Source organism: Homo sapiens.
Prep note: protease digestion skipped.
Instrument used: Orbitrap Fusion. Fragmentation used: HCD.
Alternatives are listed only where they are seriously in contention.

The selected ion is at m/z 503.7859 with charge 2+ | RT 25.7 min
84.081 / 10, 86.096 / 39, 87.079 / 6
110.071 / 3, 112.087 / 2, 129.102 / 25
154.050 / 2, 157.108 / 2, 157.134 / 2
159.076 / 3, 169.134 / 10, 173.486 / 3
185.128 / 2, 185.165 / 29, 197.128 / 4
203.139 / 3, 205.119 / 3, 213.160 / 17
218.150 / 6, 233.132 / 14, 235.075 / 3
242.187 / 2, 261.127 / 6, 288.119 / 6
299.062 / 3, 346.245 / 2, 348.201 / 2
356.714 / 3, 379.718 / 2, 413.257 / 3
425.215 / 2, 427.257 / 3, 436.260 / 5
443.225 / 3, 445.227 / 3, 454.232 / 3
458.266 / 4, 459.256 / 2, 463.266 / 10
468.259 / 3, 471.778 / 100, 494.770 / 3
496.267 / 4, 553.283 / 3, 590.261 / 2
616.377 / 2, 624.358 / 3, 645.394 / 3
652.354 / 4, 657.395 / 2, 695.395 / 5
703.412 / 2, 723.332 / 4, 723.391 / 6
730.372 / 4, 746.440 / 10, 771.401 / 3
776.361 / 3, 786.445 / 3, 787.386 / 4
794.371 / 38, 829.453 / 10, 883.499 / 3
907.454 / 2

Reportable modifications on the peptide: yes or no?
Yes. Mods: oxidation on M1.

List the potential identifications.
M[Oxidation]LTGELKKA, 98%

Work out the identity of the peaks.
- 218.15: y2
- 346.25: y3
- 645.39: y6
- 746.44: y7
- 261.13: b2
- 459.26: b8^2
- 197.13: b2-64
- 771.40: b7-18
- 233.13: a2
- 84.08: immonium K-17
- 86.10: immonium L/I

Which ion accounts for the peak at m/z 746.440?
Peak m/z 746.440 -> y7: the last 7 residues (TGELKKA), charge 1+.

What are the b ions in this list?
b2 and b8.